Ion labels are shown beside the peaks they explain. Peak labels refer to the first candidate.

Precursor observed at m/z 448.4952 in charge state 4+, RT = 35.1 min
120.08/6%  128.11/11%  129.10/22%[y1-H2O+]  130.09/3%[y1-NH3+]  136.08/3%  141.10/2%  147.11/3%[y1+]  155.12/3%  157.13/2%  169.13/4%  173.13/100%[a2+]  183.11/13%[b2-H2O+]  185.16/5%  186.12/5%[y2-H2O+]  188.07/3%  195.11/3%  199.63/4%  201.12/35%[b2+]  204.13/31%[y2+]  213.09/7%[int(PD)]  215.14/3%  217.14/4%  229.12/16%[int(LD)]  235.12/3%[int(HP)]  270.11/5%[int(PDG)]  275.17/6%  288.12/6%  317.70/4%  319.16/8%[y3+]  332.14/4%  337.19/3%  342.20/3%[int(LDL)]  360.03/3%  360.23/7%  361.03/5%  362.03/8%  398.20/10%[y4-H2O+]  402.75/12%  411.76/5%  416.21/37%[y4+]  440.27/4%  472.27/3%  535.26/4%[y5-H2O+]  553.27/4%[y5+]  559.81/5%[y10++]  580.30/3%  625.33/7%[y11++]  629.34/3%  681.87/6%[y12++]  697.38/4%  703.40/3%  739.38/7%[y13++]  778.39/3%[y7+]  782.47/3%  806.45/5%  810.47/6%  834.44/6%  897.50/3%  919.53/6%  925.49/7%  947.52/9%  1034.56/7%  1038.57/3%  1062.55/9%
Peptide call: TVLDLMLRAPQHPDGK (confidence 99%)
Molecular formula: C78H131N23O23S
Monoisotopic mass: 1789.9509 Da
Error: +0.4 ppm
Backbone bonds with an ion: 11 of 15
Protein: ATP citrate synthase (AA0117_g249, A0A177DSJ7)
Residues the ladder does not order: T1-V2, L7-A9, P10-Q11

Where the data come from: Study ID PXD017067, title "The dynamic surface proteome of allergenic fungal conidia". Experimental condition: organism: Alternaria alternata; material: resting conidia. Protein digestion was performed with trypsin. The measurements were made on Q Exactive.